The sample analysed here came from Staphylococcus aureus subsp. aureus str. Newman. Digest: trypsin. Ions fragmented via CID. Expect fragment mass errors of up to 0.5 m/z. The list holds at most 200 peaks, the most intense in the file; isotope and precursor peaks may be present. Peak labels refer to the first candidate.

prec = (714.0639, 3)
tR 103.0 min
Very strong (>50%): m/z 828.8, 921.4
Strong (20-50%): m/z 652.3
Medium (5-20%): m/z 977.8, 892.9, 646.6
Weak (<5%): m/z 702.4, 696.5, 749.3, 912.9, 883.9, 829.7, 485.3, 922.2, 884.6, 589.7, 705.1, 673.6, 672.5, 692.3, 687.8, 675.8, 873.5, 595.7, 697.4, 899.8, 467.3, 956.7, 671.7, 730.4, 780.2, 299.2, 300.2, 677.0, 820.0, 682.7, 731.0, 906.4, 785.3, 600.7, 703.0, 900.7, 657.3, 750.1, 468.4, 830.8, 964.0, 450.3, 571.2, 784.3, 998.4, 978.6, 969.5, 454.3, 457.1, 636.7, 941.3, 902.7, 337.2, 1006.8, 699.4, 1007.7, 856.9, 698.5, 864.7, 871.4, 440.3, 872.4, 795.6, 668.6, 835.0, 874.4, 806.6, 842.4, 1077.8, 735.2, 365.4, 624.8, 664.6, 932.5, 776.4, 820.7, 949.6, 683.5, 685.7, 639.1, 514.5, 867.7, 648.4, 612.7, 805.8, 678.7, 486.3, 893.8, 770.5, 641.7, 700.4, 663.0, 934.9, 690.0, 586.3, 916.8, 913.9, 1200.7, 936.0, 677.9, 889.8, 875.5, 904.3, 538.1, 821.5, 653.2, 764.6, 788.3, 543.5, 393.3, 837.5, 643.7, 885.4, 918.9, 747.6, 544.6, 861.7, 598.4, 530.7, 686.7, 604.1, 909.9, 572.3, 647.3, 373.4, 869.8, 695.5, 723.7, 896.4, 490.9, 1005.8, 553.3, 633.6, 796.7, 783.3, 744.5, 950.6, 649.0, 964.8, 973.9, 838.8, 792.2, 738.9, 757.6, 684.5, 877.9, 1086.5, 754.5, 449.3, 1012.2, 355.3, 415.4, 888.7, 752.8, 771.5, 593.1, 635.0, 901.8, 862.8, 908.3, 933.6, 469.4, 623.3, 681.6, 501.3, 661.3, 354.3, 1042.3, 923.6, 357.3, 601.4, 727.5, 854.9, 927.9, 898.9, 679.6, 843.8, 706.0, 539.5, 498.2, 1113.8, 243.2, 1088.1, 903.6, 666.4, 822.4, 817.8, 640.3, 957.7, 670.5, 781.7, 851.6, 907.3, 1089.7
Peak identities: 828.8 (y15^2); 921.4 (y17^2); 652.3 (y18^3); 977.8 (y18^2); 892.9 (y16^2); 485.3 (b5); 884.6 (b17^2); 673.6 (y12^2); 486.3 (b5+i)
Peptide matches:
1. GEIGQPVNGFNKDLQAVILK - 0.99
Modified residues: none; Intensity explained: 55%; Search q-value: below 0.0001; From protein: Pyruvate carboxylase (pycA, A0A0H3JRU9); Position in protein: 918-937; Protein's organism: Staphylococcus aureus; Observed mass: 2139.170 Da; Order not shown by the fragments: G1-E2, P6-N8, G9-V17, I18-K20